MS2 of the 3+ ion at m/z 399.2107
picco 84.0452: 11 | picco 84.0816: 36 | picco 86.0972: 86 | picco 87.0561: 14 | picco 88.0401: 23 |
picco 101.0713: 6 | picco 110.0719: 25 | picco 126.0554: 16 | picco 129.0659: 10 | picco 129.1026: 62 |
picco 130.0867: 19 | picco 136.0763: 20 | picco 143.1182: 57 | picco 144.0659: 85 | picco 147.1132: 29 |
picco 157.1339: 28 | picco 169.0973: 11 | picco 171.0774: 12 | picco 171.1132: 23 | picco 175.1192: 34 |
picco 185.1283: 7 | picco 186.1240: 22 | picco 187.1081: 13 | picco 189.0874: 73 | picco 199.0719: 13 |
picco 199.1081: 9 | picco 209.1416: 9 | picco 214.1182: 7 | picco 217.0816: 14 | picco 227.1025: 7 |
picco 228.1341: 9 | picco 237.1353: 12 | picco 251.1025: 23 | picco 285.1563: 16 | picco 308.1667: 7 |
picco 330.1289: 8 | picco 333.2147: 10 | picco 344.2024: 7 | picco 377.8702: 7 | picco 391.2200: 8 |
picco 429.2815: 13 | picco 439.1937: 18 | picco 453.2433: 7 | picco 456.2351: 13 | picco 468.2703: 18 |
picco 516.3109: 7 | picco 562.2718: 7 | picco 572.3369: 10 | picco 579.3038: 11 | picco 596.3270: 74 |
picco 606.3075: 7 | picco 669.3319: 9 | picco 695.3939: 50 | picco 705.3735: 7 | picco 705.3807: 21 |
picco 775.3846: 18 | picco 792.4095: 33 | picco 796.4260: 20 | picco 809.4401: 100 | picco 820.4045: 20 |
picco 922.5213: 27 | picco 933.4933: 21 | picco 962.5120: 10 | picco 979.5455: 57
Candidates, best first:
* DTGLNVQH(+57.02)VR [leaning]
Assigned peaks:
809.4401 y6+
86.0972 imm(L/I)
596.3270 y4+
189.0874 a2+
979.5455 y8+
143.1182 internal GL-CO
695.3939 y5+
175.1192 y1+
792.4095 y6-NH3+
922.5213 y7+
110.0719 imm(H)
171.1132 internal GL
88.0401 a1+
186.1240 internal NV-CO
468.2703 y3+
285.1563 internal GLN
217.0816 b2+
87.0561 imm(N)
199.0719 b2-H2O+
84.0452 imm(Q-NH3)
579.3038 y4-NH3+
962.5120 y8-NH3+
228.1341 internal LN
214.1182 internal NV
101.0713 imm(Q)

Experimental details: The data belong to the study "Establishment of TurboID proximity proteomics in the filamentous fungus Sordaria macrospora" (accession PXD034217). The sample was obtained from Sordaria macrospora. The sample: material: mycelium; medium: Sordaria Westergaard's medium with 50 nM biotin and 40 mg/L arginine; time: 4 days growth; treatment: biotin boost 10 µM, 30 min; extract: biotin affinity purification (Strep-Tactin). For digestion, trypsin was used. The instrument used was Q Exactive HF. Peaks come from MaxQuant's processed lists, in which most multiply charged fragments are given as 1+.